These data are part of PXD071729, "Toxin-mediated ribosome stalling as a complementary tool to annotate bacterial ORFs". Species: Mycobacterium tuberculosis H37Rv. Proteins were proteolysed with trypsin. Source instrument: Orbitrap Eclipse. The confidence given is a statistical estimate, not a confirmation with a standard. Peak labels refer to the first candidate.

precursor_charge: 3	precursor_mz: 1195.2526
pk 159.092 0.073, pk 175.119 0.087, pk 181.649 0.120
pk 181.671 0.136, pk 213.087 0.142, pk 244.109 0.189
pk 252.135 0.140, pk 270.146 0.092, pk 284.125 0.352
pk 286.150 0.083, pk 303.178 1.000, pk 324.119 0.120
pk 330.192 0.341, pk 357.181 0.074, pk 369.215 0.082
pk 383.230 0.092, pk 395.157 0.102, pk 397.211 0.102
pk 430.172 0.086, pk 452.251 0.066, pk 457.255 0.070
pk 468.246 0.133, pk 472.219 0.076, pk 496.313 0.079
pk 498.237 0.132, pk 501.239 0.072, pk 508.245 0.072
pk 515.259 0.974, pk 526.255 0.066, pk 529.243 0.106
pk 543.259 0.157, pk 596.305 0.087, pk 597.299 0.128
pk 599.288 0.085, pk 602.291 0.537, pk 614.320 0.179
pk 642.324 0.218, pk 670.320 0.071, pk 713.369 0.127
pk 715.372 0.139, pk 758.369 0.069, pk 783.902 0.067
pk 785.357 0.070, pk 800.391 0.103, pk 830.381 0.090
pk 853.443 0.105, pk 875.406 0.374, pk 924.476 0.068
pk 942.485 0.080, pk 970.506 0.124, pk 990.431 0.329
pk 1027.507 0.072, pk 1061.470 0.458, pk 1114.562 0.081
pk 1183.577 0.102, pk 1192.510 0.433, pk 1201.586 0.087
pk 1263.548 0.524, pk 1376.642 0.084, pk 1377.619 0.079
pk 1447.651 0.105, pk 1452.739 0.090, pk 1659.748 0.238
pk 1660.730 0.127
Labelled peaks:
* 175.119 = y(1)+
* 303.178 = y(2)+
* 515.259 = y(4)+
* 602.291 = y(5)+
* 715.372 = y(6)+
* 875.406 = y(7)+
* 990.431 = y(8)+
* 1061.470 = y(9)+
* 1192.510 = y(10)+
* 1263.548 = y(11)+
* 1376.642 = y(12)+
* 1447.651 = y(13)+
* 1659.748 = y(15)+
* 830.381 = y(15)++
* 244.109 = b(2)+
* 472.219 = b(4)+
* 543.259 = b(5)+
* 642.324 = b(6)+
* 713.369 = b(7)+
* 800.391 = b(8)+
* 970.506 = b(10)+
* 1114.562 = b(12)+
* 1201.586 = b(13)+
* 286.150 = y(2)-NH3+
* 498.237 = y(4)-NH3+
* 1183.577 = b(13)-H2O+
* 213.087 = PD internal
* 252.135 = PAT-H2O internal
* 270.146 = PAT internal
* 284.125 = PDA internal
* 383.230 = PATI internal
* 397.211 = PDAL internal
* 468.246 = PDALA internal
* 496.313 = PATII internal
* 599.288 = PDALAM internal
* 159.092 = immonium W
Putative IDs:
* GWIDAVASGLGSSPATIIVEPDALAMADC[Carbamidomethyl]LSPDQR, 0.99
Mods: carbamidomethylation on C29 | Elemental formula: C154H247N41O53S2 | Calculated monoisotopic mass: 3582.7334 Da | Matched intensity: 74% | Cleavages seen: 22 of 34 | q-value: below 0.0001 | Source protein: Glucanase (celA1, Q79G13) | Location: 185-219 | Measured neutral mass: 3582.736 Da | Order taken from the database: G1-W2, I3-D4, G9-L10, G11-S12, P14-E20, P21-D22, P32-D33